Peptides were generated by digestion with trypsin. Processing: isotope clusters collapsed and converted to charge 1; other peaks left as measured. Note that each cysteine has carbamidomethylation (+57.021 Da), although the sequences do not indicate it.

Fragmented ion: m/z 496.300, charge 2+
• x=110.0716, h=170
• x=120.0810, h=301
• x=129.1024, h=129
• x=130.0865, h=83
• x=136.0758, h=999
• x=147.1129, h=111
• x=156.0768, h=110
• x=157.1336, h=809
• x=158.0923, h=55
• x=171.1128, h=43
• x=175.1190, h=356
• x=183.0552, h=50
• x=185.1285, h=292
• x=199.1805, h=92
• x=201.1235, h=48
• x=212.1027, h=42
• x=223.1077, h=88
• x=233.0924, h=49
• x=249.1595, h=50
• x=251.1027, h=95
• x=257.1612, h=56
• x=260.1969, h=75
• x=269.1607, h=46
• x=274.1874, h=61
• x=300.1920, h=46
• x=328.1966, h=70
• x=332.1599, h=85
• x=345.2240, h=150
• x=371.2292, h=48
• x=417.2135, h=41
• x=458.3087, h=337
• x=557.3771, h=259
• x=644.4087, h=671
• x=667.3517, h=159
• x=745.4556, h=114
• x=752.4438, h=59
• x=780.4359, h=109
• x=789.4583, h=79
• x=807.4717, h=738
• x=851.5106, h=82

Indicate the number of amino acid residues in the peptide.
Peptide length = 9 residues.

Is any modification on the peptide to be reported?
Negative.

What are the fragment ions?
ion	m/z
y1	175.12
y2	274.19
y3	345.22
y4	458.31
y5	557.38
y6	644.41
y7	807.47
b2	185.13
y1-17	158.09
y2-17	257.16
y3-17	328.20
y7-18	789.46
b4-18	417.21
a2	157.13
int. AV	171.11
int. YS-28	223.11
int. YS-18	233.09
int. YS	251.10
int. SVL	300.19
int. SVLA	371.23
imm Y	136.08

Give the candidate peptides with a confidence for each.
ALYSVLAVR
Certainty: firm
Other possibilities: n/a